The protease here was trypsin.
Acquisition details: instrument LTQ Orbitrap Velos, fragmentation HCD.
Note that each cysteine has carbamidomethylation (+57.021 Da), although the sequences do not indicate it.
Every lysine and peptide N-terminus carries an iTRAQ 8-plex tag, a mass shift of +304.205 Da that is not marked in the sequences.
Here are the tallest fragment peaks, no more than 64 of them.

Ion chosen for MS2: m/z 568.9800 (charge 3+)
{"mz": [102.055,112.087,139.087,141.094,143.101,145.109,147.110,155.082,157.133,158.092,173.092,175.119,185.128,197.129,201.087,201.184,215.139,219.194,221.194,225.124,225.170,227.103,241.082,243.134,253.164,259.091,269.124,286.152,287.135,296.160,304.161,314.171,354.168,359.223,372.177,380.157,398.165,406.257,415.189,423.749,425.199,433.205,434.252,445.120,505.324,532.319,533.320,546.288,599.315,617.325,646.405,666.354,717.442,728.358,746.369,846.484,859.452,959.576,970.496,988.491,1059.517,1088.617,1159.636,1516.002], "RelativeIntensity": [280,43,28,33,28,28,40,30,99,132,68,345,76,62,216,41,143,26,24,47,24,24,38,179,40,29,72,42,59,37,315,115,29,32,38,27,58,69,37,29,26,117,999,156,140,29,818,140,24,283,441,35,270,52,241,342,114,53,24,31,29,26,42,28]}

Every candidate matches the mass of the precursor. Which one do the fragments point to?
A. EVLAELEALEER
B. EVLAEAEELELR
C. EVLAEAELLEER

A = EVLAELEALEER.

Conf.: secure
Ions assigned: Imm-E (102.06), Imm-R-NH3 (112.09), int LA-CO (157.13), y1-NH3 (158.09), int AE-CO (173.09), y1 (175.12), int LA (185.13), int AE (201.09), int EL-CO (215.14), int EL-H2O (225.12), int EE-H2O (241.08), int EL (243.13), int EE (259.09), y2-H2O (286.15), y2-NH3 (287.14), int LAE-H2O (296.16), y2 (304.16), int LAE (314.17), int ELE-H2O (354.17), int ELE (372.18), a1 (406.26), y3-H2O (415.19), y3 (433.21), b1 (434.25), a2 (505.32), b2 (533.32), y4 (546.29), y5-H2O (599.32), y5 (617.33), b3 (646.41), b4 (717.44), y6-H2O (728.36), y6 (746.37), b5 (846.48), y7 (859.45), b6 (959.58), y8-H2O (970.50), y8 (988.49), y9 (1059.52), b7 (1088.62), b8 (1159.64)